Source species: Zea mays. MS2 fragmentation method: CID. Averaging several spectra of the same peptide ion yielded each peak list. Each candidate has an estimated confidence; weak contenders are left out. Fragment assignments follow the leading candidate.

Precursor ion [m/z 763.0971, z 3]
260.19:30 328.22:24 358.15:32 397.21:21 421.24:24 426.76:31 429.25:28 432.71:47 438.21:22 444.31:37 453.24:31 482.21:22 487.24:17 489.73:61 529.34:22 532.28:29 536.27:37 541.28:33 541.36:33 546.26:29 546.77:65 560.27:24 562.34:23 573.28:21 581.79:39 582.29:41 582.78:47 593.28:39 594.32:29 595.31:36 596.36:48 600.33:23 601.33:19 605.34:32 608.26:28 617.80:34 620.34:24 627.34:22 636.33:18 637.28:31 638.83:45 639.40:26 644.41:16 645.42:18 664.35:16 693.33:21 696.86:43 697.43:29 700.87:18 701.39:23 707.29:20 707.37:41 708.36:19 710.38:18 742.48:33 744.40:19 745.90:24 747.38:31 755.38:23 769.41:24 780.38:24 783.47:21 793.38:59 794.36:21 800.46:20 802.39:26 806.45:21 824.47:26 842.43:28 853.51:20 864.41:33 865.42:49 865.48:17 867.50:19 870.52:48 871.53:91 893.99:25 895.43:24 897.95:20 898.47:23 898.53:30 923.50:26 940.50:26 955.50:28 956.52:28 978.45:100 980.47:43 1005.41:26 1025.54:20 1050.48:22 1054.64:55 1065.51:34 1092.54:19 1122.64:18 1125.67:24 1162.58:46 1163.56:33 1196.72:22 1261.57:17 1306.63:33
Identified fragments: 978.45 [b10] | 489.73 [b10²⁺] | 793.38 [b8] | 1054.64 [y10] | 870.52 [y8] | 432.71 [b9²⁺] | 582.78 [b12²⁺ M+2] | 1162.58 [b12] | 582.29 [b12²⁺ M+1] | 581.79 [b12²⁺] | 593.28 [b6] | 536.27 [b5] | 444.31 [y4] | 742.48 [y7] | 864.41 [b9] | 260.19 [y2] | 546.26 [b11²⁺] | 1125.67 [y11] | 1196.72 [y12] | 397.21 [b8²⁺] | 573.28 [b12-NH3²⁺] | 853.51 [y8-NH3] | 867.50 [y18-H2O²⁺] | 636.33 [a7] | 700.87 [b15-NH3²⁺] | 664.35 [b7]
Call: HGLEVGAEANLAAAIQVAQLALK
Est. probability: 99%
Modified residues: none | Molecular formula: C101H171N29O31 | Calculated monoisotopic mass: 2286.2696 Da | Matched intensity: 32% | Bond coverage: 13 of 22 | Order not fixed by the main ion series: H1-V5, A14-I15, V17-Q19, L20-A21, L22-K23